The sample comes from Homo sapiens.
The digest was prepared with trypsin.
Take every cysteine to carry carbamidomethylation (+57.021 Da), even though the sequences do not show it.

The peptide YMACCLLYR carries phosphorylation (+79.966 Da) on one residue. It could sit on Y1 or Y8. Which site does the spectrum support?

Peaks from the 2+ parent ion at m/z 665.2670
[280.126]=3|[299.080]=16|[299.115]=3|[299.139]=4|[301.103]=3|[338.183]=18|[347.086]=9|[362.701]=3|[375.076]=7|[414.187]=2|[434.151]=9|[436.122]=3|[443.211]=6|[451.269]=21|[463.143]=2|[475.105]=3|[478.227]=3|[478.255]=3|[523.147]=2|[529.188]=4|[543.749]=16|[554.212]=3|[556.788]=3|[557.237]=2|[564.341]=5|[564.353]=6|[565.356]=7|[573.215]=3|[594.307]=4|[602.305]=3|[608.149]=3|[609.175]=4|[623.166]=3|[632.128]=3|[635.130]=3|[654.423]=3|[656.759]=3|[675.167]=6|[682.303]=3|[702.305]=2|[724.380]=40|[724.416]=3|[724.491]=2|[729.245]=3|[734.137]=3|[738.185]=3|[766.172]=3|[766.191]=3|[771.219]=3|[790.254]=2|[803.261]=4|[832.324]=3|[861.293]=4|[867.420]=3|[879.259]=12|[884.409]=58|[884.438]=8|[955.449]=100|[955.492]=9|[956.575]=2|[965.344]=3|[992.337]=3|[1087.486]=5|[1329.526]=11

Evidence: y5 at 724.380, y6 at 884.409 and y7 at 955.449. Fits Y1. Does not fit Y8. The modification is located at Y1, i.e. Y(ph)MACCLLYR.

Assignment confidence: confident, 99%
Assignments:
338.183 → y2
347.086 → a2
375.076 → b2
434.151 → int. CCL
451.269 → y3
478.227 → y7²⁺
523.147 → int. MACC
543.749 → y8²⁺
564.353 → y4
656.759 → precursor-NH3²⁺
724.380 → y5
738.185 → a5
766.172 → b5
879.259 → b6
884.409 → y6
955.449 → y7
992.337 → b7
1329.526 → precursor